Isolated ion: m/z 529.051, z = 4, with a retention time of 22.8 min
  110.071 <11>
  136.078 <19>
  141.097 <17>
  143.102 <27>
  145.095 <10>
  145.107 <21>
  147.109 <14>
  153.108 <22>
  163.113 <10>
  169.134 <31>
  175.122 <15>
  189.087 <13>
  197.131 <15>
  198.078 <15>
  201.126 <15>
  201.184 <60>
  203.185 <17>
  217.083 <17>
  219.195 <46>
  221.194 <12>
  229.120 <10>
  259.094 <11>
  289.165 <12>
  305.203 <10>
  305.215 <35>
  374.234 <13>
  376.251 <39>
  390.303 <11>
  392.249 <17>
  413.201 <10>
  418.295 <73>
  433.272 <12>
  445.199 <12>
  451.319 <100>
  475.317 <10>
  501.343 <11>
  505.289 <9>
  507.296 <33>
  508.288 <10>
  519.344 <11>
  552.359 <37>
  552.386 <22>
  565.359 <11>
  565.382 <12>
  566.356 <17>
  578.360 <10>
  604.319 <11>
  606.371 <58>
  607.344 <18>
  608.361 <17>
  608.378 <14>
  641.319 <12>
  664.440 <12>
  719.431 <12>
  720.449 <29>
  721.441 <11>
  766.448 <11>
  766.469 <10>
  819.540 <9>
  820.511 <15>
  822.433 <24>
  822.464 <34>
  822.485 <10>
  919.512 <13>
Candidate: [+304.2054]-ITSTDPVTDIDVTK[+304.2054] [0.99]
Modifications: an iTRAQ 8-plex tag on the N-terminus and an iTRAQ 8-plex tag on K14
Elemental formula: C78[13C]14H157N21[15N]2O32
Calculated monoisotopic mass: 2112.1775 Da
Intensity explained: 32%
Backbone bonds with an ion: 8 of 13
Taxon: Arachis hypogaea
Precursor neutral mass: 2112.175 Da
Order not fixed by the main ion series: T4-D5, V7-I10, D11-V12
Assignments:
y(1): 451.319
y(2): 552.359
y(4): 766.469
b(1): 418.295
b(2): 519.344
b(3): 606.371
b(5): 822.464
b(6): 919.512
b(2)-18: 501.343
a(1): 390.303
internal TDPV: 413.201
internal PVTDID: 641.319
whole tag: 305.215

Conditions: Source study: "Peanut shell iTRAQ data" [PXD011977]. Sample origin: Arachis hypogaea. The sample: run type: fraction series; material: shell; extract: high-pH reversed-phase peptide fraction; itraq channels: mixed treatment conditions. The proteins had been digested by trypsin. Acquisition was done on TripleTOF 5600.